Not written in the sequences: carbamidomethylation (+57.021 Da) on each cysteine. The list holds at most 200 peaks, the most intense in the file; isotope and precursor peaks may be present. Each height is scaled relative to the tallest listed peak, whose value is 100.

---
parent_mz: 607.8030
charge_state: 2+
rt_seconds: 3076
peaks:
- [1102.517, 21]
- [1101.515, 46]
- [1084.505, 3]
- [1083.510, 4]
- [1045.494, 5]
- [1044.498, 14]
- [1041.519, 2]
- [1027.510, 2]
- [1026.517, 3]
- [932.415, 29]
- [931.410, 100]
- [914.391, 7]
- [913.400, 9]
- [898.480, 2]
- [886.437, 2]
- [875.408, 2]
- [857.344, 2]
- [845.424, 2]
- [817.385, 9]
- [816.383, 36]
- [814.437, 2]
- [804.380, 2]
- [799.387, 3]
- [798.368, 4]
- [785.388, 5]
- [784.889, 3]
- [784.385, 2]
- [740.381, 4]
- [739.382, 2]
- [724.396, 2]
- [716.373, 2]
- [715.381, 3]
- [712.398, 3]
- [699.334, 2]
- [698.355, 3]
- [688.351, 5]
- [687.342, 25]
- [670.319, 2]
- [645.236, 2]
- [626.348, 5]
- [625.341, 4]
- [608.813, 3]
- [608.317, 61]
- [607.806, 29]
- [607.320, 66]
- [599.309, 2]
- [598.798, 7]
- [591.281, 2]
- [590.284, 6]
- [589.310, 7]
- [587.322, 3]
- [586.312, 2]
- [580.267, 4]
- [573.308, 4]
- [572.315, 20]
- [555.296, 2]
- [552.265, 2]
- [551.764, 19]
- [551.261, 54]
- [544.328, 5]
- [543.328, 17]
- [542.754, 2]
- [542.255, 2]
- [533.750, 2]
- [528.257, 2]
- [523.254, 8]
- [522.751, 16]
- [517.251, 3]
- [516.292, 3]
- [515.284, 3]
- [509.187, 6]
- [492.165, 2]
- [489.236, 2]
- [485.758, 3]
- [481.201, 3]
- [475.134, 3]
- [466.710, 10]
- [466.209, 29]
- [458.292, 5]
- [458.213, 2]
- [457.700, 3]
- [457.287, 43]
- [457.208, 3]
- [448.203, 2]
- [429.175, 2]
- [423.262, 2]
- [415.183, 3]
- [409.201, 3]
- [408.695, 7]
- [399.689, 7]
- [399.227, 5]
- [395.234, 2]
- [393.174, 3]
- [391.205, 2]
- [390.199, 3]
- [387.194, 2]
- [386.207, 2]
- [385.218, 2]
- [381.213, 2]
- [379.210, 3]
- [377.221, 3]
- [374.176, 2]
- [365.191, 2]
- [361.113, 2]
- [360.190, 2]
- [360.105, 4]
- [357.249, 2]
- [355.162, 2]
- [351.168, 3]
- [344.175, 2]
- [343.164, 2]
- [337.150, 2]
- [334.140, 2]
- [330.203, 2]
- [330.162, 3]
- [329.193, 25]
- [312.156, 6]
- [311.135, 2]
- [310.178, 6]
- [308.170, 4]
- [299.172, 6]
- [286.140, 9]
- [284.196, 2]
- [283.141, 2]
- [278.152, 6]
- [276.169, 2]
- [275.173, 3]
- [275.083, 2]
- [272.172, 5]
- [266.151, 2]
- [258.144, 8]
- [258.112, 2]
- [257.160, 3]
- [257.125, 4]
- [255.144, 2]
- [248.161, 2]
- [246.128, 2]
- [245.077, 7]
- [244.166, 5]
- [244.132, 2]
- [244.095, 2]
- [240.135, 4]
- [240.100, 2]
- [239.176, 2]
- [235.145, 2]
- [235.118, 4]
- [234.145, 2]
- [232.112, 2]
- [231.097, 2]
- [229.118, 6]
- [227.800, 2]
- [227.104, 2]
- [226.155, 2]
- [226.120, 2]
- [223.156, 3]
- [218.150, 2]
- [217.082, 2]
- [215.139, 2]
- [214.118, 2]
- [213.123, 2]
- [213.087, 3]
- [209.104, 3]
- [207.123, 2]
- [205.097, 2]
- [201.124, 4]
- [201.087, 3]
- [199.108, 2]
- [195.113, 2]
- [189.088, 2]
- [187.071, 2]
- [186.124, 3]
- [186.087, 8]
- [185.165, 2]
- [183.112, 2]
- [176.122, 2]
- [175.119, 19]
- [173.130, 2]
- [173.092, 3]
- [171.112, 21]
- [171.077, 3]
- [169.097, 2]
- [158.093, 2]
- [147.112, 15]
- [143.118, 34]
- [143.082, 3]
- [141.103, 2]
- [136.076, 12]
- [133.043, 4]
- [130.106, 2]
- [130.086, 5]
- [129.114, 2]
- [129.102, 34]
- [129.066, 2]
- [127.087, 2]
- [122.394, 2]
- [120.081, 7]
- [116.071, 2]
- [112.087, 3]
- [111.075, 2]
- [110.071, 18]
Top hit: IGIDEDDKGPR
ID confidence: high
Runners-up: n/a
Modifications: none
Formula: C50H83N15O20
Calculated monoisotopic mass: 1213.5939 Da
Explained intensity: 56%
Bonds covered: 10 of 10
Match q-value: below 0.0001
Protein match: Bromodomain-containing protein 2 (Brd2, Q7JJ13)
Taxon: Mus musculus
Order not shown by the fragments: none
Matched peaks: 112.087: R-NH3 immonium, 129.114: R immonium, 143.118: a2, 158.093: y1-NH3, 171.112: b2, 175.119: y1, 176.122: y1 isotope, 186.124: KG internal, 201.124: ID-CO internal, 217.082: DE-CO internal, 229.118: ID internal, 245.077: DE internal, 255.144: y2-NH3, 272.172: y2, 284.196: b3, 286.140: GID internal, 329.193: y3, 344.175: y6++, 360.105: DED internal, 381.213: b4-H2O, 399.227: b4, 399.689: y7-H2O++, 408.695: y7++, 415.183: GIDE internal, 457.208: y8-H2O++, 457.287: y4, 457.700: y8-NH3++, 458.292: y4 isotope, 466.209: y8++, 466.710: y8++ isotope, 522.751: y9++, 523.254: y9++ isotope, 542.255: y10-H2O++, 542.754: y10-H2O++ isotope, 551.261: y10++, 551.764: y10++ isotope, 552.265: y10++ 2nd isotope, 572.315: y5, 598.798: parent-H2O++, 607.806: parent++, 670.319: y6-NH3, 687.342: y6, 688.351: y6 isotope, 798.368: y7-H2O, 816.383: y7, 817.385: y7 isotope, 913.400: y8-H2O, 914.391: y8-NH3, 931.410: y8, 932.415: y8 isotope, 1044.498: y9, 1045.494: y9 isotope, 1083.510: y10-H2O, 1084.505: y10-H2O isotope, 1101.515: y10, 1102.517: y10 isotope

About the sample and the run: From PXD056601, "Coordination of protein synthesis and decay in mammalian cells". Sampled organism(s): Mus musculus. Proteolysis: trypsin. Setup: Orbitrap Exploris 480, HCD.